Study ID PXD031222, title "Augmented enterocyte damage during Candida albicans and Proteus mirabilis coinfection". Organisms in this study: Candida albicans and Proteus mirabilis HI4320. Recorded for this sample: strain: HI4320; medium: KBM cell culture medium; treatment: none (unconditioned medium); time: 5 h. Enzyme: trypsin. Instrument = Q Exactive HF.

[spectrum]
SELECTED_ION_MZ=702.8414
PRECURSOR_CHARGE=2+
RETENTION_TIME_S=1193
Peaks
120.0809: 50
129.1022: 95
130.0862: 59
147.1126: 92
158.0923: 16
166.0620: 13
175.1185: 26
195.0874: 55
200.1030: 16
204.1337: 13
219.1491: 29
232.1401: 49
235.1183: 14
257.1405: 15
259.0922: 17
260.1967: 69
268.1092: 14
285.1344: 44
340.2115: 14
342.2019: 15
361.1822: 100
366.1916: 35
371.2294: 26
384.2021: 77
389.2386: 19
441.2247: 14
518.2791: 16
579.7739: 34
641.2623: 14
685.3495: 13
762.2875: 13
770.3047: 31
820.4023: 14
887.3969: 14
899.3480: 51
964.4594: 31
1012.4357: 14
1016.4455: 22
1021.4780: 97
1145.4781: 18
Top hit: VFHGGSGSSAEEIK, probability 99%
Bonds covered: 8 of 13
Protein match: Fructose-bisphosphate aldolase (fbaA, B4EUH9)
Residues: 263-276
Organism: Proteus mirabilis
Observed mass: 1403.668 Da
Identified fragments: Imm-F 120.0809 | y1-H2O+ 129.1022 | y1-NH3+ 130.0862 | y1+ 147.1126 | int. HG 195.0874 | a2+ 219.1491 | int. FH-CO 257.1405 | int. EE 259.0922 | y2+ 260.1967 | int. FH 285.1344 | b3-H2O+ 366.1916 | y3-H2O+ 371.2294 | b3+ 384.2021 | y3+ 389.2386 | b4+ 441.2247 | y4+ 518.2791 | y12++ 579.7739 | y8+ 820.4023 | b10+ 887.3969 | y10+ 964.4594 | b11+ 1016.4455 | y11+ 1021.4780 | b12+ 1145.4781